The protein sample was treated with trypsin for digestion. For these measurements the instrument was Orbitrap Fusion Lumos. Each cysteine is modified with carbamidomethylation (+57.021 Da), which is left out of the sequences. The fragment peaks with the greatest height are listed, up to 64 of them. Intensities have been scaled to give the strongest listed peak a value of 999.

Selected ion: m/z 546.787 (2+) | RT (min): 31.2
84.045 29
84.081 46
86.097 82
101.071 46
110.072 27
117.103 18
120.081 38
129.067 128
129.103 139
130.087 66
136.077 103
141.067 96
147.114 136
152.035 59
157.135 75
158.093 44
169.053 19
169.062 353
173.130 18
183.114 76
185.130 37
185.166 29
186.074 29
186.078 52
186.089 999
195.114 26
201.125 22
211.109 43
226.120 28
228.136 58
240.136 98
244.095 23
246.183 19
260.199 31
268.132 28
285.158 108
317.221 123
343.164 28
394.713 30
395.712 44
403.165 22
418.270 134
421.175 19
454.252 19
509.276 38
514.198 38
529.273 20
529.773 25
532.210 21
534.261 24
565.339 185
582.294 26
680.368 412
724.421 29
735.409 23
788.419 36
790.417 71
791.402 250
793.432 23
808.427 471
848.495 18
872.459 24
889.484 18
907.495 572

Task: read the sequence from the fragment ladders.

Precursor neutral mass is 1091.559 Da (m/z 546.787, charge state 2+).

In the y series, reading runs from the C-terminus and begins at water plus a proton (19.018):
y1 147.114: +128.096 = K
y2 260.199: +113.085 = L/I
y3 317.221: +57.022 = G
y4 418.270: +101.049 = T
y5 565.339: +147.069 = F
y6 680.368: +115.029 = D
y7 808.427: +128.059 = Q
y8 907.495: +99.068 = V
Gap from the last y ion to MH+: 185.07 = a gap that could be A + N, or G + Q

Series: b; read from: N-terminus; start: a proton (1.007):
b2 186.089: +185.082 = a gap that could be A + N, or G + Q
b3 285.158: +99.069 = V

These steps get as far as [185.082 Da]VQDFTGLK, leaving the gaps open. Each L may be isoleucine.

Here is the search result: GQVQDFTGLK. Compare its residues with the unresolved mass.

- GQ: calculated 185.080, observed 185.082
Its calculated mass is 1091.561 Da, and the precursor gives 1091.559.

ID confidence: 99%
Annotation: 186.089: b2 | 907.495: y8 | 808.427: y7 | 680.368: y6 | 169.062: b2-NH3 | 791.402: y7-NH3 | 565.339: y5 | 129.103: y1-H2O | 147.114: y1 | 418.270: y4 | 317.221: y3 | 285.158: b3 | 86.097: imm. L/I | 790.417: y7-H2O | 130.087: y1-NH3 | 228.136: internal QV | 101.071: imm. Q | 84.081: imm. K-NH3 | 158.093: a2 | 395.712: y7-H2O++ | 120.081: imm. F | 509.276: y9-H2O++ | 260.199: y2 | 84.045: imm. Q-NH3 | 268.132: b3-NH3 | 343.164: internal VQD | 244.095: internal QD | 421.175: internal DFTG | 454.252: y8++ | 889.484: y8-H2O